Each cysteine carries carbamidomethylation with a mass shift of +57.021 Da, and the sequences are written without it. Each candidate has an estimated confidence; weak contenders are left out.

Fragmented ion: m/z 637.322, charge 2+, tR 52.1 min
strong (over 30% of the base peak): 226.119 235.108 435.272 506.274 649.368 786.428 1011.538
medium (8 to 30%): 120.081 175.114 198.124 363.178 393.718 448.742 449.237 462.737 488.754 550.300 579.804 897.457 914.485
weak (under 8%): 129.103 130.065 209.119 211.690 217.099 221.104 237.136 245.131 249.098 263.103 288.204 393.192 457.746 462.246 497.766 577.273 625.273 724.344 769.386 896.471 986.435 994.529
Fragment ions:
  288.204 y2+
  435.272 y3+
  550.300 y4+
  649.368 y5+
  786.428 y6+
  393.718 y6++
  914.485 y7+
  457.746 y7++
  1011.538 y8+
  506.274 y8++
  579.804 y9++
  263.103 b2+
  625.273 b5+
  724.344 b6+
  986.435 b8+
  896.471 y7-H2O+
  897.457 y7-NH3+
  448.742 y7-H2O++
  449.237 y7-NH3++
  235.108 a2+
  198.124 internal PQ-CO
  226.119 internal PQ
  237.136 internal HV
  245.131 internal FP
  363.178 internal PQH
  462.246 internal PQHV
  577.273 internal PQHVD
  120.081 imm F
Ranking:
1. DFPQHVDFLR, almost certain, 99%
Modified residues: none
Elemental formula: C59H84N16O16
Intensity explained: 87%
From protein: Large ribosomal subunit protein bL25 (rplY, Q57BY2)
Protein positions: 87-96
Taxon: Brucella abortus
Measured neutral mass: 1272.629 Da
Order not shown by the fragments: L9-R10

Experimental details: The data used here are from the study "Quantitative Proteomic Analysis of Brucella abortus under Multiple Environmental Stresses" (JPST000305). The sample was taken from Brucella abortus. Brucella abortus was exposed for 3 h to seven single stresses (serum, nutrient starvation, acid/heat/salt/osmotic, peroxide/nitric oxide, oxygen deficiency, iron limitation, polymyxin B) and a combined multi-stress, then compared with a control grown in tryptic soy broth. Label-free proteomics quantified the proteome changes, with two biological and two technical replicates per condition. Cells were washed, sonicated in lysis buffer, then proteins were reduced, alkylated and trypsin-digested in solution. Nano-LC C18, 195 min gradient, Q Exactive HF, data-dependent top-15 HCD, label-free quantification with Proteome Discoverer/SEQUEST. The digesting enzyme was trypsin.